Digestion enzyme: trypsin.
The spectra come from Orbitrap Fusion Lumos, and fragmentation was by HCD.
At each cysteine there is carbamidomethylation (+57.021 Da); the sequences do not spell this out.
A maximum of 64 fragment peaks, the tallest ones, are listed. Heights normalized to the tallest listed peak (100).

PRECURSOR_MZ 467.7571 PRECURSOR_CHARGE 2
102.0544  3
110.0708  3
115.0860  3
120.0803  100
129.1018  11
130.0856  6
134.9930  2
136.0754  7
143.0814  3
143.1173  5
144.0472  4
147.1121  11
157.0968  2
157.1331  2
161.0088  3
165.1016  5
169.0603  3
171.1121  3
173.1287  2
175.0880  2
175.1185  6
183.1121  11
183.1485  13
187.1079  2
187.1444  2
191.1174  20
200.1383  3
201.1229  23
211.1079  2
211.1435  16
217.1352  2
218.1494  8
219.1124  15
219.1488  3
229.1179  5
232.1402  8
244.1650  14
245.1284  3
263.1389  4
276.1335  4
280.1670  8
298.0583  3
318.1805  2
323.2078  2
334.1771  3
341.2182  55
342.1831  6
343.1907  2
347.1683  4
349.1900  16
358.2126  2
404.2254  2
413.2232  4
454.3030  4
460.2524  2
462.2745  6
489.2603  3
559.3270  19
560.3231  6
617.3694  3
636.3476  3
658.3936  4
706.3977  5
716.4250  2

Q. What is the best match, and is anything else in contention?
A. EVFPIMAK [very strong, 99%]

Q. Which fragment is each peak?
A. 102.0544 [a1], 120.0803 [F immonium], 129.1018 [y1-H2O], 130.0856 [y1-NH3], 147.1121 [y1], 183.1485 [int. PI-CO], 200.1383 [y2-H2O], 201.1229 [a2], 211.1079 [b2-H2O], 211.1435 [int. PI], 217.1352 [int. FP-CO], 218.1494 [y2], 229.1179 [b2], 245.1284 [int. FP], 280.1670 [y5^2+], 342.1831 [int. PIM], 349.1900 [y3], 358.2126 [int. FPI], 413.2232 [int. PIMA], 462.2745 [y4], 559.3270 [y5], 706.3977 [y6]